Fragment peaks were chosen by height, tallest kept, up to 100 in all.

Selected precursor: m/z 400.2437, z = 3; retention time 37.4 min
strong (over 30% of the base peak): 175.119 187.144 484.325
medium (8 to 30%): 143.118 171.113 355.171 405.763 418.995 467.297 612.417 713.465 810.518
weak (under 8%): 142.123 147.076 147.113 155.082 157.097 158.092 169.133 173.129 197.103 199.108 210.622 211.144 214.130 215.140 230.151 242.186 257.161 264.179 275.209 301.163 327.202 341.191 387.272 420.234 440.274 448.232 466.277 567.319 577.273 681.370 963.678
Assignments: a2 = 187.144; y4 = 484.325; y1 = 175.119; y7 = 810.518; y6 = 713.465; y5 = 612.417; y7^2+ = 405.763; internal PT-28 = 171.113; y4-17 = 467.297; internal PT = 199.108; y2-17 = 257.161; y3 = 387.272; y8-18^2+ = 440.274; internal PTK = 327.202; b2 = 215.140; y1-17 = 158.092; internal TK = 230.151; internal PI = 211.144
Proposed peptides:
- TLSSPTKPIVR (very high)
Mods: none
Chemical formula: C53H95N15O16
Monoisotopic mass: 1197.7081 Da
Precursor error: +1.0 ppm
Intensity explained: 70%
Cleavages seen: 7 of 10
Source protein: proteasome endopeptidase complex (PSMB10, F6SZ35)
Position in protein: 306-316
Neutral mass: 1197.709 Da
Stretches of unproven order: T1-L2, I9-V10
Probable co-eluting peptide: GRSFENNLNTYKR, 4+, precursor 400.46. Ions: b2 = 214.130; b3 = 301.163; b4 = 448.232; y3 = 466.277; b5 = 577.273; y5 = 681.370

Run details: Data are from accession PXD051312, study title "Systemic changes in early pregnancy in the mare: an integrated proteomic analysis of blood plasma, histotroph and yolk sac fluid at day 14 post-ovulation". Source organism: Equus caballus. Plasma lysed in Na2CO3 with inhibitors, sonicated, urea/thiourea denatured, reduced (DTT), alkylated (iodoacetamide), Lys-C/trypsin digested, lipids precipitated with formic acid, desalted; processed in batches of 12; LC-MS/MS on Orbitrap (Exactive Plus / Exploris 480). Digestion enzyme: trypsin. Fragmentation: HCD.